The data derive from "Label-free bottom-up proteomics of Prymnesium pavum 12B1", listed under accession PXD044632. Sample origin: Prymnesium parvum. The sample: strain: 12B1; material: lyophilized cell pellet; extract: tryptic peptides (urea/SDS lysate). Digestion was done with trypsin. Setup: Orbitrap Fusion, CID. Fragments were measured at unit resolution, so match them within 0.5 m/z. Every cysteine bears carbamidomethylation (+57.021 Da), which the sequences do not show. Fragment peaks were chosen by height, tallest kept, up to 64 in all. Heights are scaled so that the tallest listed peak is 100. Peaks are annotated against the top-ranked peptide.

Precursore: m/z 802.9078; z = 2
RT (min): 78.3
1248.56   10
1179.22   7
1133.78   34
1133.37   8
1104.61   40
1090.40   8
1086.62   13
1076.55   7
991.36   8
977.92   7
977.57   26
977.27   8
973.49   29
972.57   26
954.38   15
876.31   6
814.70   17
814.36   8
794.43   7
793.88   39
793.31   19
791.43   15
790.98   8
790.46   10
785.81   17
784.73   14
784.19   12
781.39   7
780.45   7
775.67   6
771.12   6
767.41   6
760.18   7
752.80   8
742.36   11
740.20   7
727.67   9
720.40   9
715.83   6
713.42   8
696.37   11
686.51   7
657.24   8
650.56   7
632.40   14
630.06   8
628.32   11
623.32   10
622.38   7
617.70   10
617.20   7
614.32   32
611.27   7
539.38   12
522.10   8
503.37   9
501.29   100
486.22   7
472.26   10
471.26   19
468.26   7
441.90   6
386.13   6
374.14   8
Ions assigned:
- y4, 501.29
- y5, 614.32
- y6, 713.42
- y8, 977.57
- y10, 1133.78
- y14^2, 767.41
- b5, 472.26
- b7, 628.32
- b8, 791.43
- b11, 1104.61
- y6-NH3, 696.37
- b7-NH3, 611.27
- b10-H2O, 973.49
- b11-H2O, 1086.62
- parent-H2O^2, 793.88
Plausible peptides:
1. ADGEVGVYTVLPEQK (99%)
Theoretical neutral mass: 1603.8094 Da; Precursor error: -5.2 ppm; Protein: Carbohydrate kinase PfkB domain-containing protein (AB1Y20_014756, A0AB34IBU1); Location: 88-102; Protein's organism: Prymnesium parvum; Measured neutral mass: 1603.801 Da; Residues the ladder does not order: D2-V5, G6-V7, P12-K15